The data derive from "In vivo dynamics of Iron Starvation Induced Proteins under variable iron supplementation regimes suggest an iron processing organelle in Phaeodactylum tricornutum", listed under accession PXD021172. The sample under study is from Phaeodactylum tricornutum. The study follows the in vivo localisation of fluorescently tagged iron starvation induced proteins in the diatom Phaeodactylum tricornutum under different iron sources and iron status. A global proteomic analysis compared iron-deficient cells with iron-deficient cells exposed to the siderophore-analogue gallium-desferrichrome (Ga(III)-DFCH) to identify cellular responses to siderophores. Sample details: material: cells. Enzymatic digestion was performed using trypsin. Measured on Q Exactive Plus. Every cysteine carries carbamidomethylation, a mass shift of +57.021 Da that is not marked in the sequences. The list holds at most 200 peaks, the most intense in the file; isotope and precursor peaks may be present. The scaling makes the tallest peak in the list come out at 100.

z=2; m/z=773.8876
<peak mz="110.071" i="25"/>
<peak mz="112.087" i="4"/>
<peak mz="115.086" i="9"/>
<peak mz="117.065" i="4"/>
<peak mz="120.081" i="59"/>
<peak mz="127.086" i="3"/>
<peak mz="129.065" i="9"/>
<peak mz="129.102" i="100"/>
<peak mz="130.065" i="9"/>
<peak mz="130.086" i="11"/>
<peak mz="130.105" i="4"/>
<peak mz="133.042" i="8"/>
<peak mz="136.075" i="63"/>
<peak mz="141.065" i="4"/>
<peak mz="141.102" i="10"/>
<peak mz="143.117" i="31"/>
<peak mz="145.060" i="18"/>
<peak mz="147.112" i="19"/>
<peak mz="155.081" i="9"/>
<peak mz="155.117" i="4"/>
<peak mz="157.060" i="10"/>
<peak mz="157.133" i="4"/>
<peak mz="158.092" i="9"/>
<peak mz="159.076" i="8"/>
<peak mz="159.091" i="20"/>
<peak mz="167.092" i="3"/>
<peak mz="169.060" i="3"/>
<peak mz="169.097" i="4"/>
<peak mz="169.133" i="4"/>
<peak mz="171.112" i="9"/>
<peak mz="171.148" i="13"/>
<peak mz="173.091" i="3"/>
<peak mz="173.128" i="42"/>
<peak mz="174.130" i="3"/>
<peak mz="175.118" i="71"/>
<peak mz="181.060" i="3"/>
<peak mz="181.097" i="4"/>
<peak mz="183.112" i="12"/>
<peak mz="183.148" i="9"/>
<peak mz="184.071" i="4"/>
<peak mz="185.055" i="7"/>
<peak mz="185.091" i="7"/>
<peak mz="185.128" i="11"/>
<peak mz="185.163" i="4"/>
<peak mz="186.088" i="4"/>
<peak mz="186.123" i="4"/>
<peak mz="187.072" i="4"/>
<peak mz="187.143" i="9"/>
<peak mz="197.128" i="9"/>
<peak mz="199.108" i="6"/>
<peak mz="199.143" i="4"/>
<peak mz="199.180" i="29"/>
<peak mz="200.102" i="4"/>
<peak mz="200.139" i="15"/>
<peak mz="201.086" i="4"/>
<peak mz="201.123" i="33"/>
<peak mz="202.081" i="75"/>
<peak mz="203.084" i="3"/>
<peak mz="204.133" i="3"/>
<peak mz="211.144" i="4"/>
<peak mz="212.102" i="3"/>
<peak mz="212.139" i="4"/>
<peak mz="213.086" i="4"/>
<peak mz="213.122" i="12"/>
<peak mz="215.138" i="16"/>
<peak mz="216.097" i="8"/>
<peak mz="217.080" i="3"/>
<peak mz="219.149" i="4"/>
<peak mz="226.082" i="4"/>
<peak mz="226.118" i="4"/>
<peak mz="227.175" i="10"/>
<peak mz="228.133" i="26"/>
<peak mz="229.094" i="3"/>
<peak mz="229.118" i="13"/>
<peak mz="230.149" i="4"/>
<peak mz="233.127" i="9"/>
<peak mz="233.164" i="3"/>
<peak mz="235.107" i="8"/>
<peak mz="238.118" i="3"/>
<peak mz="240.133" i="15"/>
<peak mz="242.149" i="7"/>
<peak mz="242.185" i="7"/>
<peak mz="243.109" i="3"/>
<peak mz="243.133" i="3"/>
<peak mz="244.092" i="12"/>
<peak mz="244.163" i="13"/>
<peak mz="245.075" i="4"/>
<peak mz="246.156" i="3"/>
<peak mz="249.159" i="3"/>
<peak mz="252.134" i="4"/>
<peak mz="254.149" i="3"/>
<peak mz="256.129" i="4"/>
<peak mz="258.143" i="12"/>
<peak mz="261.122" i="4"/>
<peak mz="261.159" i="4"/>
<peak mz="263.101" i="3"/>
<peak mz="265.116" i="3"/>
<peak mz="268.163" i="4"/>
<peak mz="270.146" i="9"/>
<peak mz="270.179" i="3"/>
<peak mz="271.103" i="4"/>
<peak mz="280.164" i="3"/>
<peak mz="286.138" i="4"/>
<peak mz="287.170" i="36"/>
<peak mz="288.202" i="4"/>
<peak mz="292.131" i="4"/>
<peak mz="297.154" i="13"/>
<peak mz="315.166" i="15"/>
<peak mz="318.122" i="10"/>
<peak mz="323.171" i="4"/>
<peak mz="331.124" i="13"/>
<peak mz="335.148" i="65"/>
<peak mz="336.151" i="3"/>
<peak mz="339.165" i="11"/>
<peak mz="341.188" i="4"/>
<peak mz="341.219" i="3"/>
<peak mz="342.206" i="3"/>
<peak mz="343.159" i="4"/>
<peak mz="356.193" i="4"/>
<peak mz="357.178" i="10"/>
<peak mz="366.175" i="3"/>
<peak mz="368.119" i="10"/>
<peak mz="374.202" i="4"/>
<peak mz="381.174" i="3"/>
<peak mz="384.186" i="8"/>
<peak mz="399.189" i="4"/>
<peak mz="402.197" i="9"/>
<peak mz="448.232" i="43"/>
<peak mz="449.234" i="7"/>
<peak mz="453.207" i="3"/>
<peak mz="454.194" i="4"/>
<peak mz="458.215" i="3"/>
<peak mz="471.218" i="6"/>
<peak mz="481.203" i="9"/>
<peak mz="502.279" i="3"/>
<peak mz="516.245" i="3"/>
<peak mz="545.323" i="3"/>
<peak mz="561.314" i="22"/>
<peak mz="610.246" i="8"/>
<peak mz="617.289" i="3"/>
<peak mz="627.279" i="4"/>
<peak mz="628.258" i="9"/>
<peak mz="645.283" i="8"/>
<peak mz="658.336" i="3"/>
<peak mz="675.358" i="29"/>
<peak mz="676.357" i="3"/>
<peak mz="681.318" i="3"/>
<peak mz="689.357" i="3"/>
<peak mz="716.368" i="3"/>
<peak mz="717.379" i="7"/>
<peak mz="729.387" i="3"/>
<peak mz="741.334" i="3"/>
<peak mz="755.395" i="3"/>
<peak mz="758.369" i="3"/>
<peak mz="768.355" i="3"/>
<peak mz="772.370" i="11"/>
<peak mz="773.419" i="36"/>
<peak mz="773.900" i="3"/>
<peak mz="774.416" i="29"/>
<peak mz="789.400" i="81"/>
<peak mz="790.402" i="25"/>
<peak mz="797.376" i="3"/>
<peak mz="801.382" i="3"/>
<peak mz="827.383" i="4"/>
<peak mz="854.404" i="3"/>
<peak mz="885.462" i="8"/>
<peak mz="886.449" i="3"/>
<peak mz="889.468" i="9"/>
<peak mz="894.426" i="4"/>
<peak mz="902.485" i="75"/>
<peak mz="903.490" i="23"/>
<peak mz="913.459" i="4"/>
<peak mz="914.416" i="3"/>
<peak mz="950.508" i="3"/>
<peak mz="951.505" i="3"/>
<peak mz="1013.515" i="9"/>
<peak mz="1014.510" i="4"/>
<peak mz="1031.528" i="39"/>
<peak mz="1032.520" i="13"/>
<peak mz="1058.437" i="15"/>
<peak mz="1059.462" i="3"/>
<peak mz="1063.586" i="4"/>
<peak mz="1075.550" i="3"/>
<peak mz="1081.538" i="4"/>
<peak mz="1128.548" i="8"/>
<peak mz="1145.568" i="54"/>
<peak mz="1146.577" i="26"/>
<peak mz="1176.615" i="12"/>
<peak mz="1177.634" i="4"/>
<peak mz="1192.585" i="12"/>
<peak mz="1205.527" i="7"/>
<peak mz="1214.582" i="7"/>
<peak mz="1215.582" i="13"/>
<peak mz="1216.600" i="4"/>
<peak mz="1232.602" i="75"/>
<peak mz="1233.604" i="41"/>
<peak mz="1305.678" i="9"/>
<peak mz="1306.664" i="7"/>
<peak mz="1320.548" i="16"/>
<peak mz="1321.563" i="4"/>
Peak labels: 112.09: imm(R-NH3), 117.07: a2, 133.04: imm(C(cam)), 143.12: int(GL-CO), 145.06: b2, 158.09: y1-NH3, 171.11: int(GL), 173.13: int(LS-CO), 174.13: int(LS-CO) iso1, 175.12: y1, 183.11: int(LS-H2O), 184.07: b3-H2O, 199.18: int(LI-CO), 200.14: int(LN-CO), 201.12: int(LS), 202.08: b3, 203.08: b3 iso1, 215.14: int(EL-CO), 216.10: int(NE-CO), 226.08: int(NE-H2O), 227.18: int(LI), 228.13: int(LN), 229.09: int(NN), 240.13: int(GLS-H2O), 243.13: int(EL), 244.09: int(NE), 258.14: int(GLS), 287.17: a4, 297.15: b4-H2O, 315.17: b4, 318.12: y2-NH3, 331.12: int(SNE), 335.15: y2, 336.15: y2 iso1, 339.17: int(NEL-H2O), 341.22: int(NLI), 357.18: int(NEL), 374.20: a5, 384.19: b5-H2O, 402.20: b5, 448.23: y3, 449.23: y3 iso1, 471.22: int(NELN), 516.25: b6, 561.31: y4, 617.29: a7, 628.26: b7-NH3, 645.28: b7, 658.34: y5-NH3, 675.36: y5, 676.36: y5 iso1, 741.33: b8-NH3, 758.37: b8, 789.40: y6, 790.40: y6 iso1, 854.40: b9-H2O, 885.46: y7-NH3, 902.49: y7, 903.49: y7 iso1, 1013.52: y8-H2O, 1014.51: y8-H2O iso1, 1031.53: y8, 1128.55: y9-NH3, 1145.57: y9, 1146.58: y9 iso1, 1214.58: y10-H2O, 1215.58: y10-NH3, 1232.60: y10, 1233.60: y10 iso1
Candidate peptides:
- SGGLSNELNNLICR: firm, 99%
Chemical formula: C62H107N21O23S
Theoretical neutral mass: 1545.7569 Da
Precursor error: +2.4 ppm
Explained intensity: 56%
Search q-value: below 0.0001
Species: Phaeodactylum tricornutum
Observed mass: 1545.761 Da
Order not shown by the fragments: S1-G2